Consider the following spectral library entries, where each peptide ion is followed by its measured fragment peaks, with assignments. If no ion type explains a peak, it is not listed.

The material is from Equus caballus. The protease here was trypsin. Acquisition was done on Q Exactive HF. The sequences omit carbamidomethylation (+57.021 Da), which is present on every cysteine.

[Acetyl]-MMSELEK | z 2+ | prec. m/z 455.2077
mz=130.0867 rel=68 id=y1-NH3
mz=146.0641 rel=100 id=a1
mz=147.1131 rel=80 id=y1
mz=174.0579 rel=16 id=b1
mz=258.1454 rel=52 id=y2-H2O
mz=276.1561 rel=27 id=y2
mz=330.1124 rel=74 id=MSE-H2O internal
mz=330.1674 rel=14 id=SEL internal
mz=348.1236 rel=21 id=MSE internal
mz=389.2392 rel=54 id=y3
mz=518.2801 rel=18 id=y4
mz=605.3155 rel=68 id=y5
mz=736.3559 rel=60 id=y6
ID confidence: high

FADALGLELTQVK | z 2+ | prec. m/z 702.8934
mz=130.0869 rel=95 id=y1-NH3
mz=147.1133 rel=84 id=y1
mz=191.1184 rel=67 id=a2
mz=219.1133 rel=68 id=b2
mz=258.1102 rel=41 id=ADA internal
mz=300.1563 rel=20 id=DAL internal
mz=334.1402 rel=100 id=b3
mz=357.2141 rel=16 id=y3-NH3
mz=405.1788 rel=17 id=b4
mz=475.2885 rel=40 id=y4
mz=588.3721 rel=17 id=y5
mz=887.5189 rel=65 id=y8
ID confidence: high